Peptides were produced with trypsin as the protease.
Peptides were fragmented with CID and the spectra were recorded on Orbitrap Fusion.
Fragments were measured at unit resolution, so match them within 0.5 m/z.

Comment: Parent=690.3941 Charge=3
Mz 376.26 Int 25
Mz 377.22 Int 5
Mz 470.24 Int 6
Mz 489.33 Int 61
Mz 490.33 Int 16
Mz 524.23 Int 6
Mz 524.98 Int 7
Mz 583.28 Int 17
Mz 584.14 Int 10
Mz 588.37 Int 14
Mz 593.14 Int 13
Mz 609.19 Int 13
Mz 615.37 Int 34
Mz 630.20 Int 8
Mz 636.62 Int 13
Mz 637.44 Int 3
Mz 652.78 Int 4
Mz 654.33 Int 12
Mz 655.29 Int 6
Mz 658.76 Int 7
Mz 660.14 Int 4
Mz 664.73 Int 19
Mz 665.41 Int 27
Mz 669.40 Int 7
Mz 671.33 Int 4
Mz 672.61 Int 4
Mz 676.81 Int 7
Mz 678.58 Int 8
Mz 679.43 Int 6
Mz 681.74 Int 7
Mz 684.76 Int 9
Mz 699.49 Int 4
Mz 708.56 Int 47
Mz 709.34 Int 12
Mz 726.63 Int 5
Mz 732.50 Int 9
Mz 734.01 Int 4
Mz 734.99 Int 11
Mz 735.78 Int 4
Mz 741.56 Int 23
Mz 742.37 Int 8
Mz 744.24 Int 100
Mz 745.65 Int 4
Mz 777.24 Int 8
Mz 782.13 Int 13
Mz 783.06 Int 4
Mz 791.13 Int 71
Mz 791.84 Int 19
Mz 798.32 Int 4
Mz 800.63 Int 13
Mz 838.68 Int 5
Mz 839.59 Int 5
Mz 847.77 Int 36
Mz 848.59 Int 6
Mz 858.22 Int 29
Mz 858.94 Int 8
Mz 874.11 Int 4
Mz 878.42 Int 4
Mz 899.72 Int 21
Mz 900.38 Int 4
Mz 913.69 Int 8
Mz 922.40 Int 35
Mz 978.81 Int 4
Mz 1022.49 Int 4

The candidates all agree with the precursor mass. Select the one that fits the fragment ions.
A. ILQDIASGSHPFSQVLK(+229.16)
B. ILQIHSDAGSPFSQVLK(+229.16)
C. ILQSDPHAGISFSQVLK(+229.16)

Candidate A. Matched b and y ion counts: 21 for A, 13 for B and 11 for C.

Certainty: secure, 99%
Interpreted peaks:
y(1)	376.26
y(2)	489.33
y(3)	588.37
y(8)²⁺	593.14
y(9)²⁺	636.62
y(10)²⁺	664.73
y(11)²⁺	708.56
y(12)²⁺	744.24
y(13)²⁺	800.63
y(14)²⁺	858.22
y(15)²⁺	922.40
y(15)³⁺	615.37
b(4)	470.24
b(5)	583.28
b(6)	654.33
b(8)	798.32
b(10)	1022.49
b(14)²⁺	741.56
b(15)²⁺	791.13
b(16)²⁺	847.77
y(12)-H2O²⁺	734.99
b(14)-H2O²⁺	732.50
y(1) isotope	377.22
y(2) isotope	490.33
b(6) isotope	655.29